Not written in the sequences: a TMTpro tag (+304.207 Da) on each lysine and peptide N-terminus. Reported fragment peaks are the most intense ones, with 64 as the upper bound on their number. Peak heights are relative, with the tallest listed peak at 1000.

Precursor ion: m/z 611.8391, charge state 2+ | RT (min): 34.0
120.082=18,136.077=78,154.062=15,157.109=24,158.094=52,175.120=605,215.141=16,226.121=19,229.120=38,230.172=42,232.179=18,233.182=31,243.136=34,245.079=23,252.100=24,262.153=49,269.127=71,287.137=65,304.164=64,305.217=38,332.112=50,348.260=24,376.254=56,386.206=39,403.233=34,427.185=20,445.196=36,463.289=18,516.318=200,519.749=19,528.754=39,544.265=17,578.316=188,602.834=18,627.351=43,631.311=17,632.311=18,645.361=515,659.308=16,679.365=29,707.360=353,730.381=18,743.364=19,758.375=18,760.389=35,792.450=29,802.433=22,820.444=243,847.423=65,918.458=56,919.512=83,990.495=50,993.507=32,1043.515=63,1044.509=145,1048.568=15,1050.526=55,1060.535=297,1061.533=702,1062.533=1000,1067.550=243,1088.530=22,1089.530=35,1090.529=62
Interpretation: ASDELVER (0.99)
PTMs: only the fixed ones; Molecular formula: C45[13C]7H88N12[15N]2O19; Explained intensity: 48%; Cleavages seen: 7 of 7; From protein: Sentrin-specific protease 7 (Senp7, Q8BUH8); Stretches of unproven order: none
Ion assignments: 157.109 [y1-H2O], 158.094 [y1-NH3], 175.120 [y1], 215.141 [internal EL-CO], 229.120 [internal VE], 243.136 [internal EL], 245.079 [internal DE], 287.137 [y2-NH3], 304.164 [y2], 305.217 [intact tag], 332.112 [internal SDE], 348.260 [a1], 376.254 [b1], 386.206 [y3-NH3], 403.233 [y3], 445.196 [internal SDEL], 463.289 [b2], 516.318 [y4], 578.316 [b3], 602.834 [precursor-H2O^2], 627.351 [y5-H2O], 645.361 [y5], 679.365 [a4], 707.360 [b4], 743.364 [y6-NH3], 760.389 [y6], 792.450 [a5], 802.433 [b5-H2O], 820.444 [b5], 847.423 [y7], 919.512 [b6]

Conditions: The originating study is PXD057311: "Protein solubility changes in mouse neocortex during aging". The material is from Mus musculus. Sample details: run type: fraction series; material: neocortex; fraction: basic pH fraction 20. Digestion: trypsin. Setup: Orbitrap Exploris 480, HCD.